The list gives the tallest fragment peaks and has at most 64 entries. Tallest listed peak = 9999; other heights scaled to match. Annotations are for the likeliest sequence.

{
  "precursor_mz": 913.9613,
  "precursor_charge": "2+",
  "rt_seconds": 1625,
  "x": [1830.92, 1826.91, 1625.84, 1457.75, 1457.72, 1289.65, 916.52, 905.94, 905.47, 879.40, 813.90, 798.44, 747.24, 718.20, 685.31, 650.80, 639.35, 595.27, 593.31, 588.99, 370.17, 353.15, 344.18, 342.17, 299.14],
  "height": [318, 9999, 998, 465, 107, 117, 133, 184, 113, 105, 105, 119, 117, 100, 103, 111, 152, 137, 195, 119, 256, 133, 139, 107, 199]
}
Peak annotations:
ion	m/z
b(3)	299.14
b(4)-NH3	353.15
b(4)	370.17
y(5)	593.31
y(12)	1289.65
y(14)	1457.75
y(16)	1625.84
prec	1826.91
Candidate peptides:
* SNPAPAPLDDAGKAEFAR (90%)
Mods: none; Chemical formula: C79H123N23O27; Calculated monoisotopic mass: 1825.8959 Da; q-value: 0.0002; Protein: Phage-related protein (BruAb1_1862, Q57B10); Stretches of unproven order: S1-N2, P5-A6, P7-K13, A14-R18

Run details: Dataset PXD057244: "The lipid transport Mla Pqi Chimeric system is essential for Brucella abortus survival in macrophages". Sample from Brucella abortus. Sample details: material: cell lysate; extract: Strep-tag affinity pull-down of MpcA (MagStrep XT beads). For digestion, trypsin was used. The spectra were recorded on timsTOF Pro.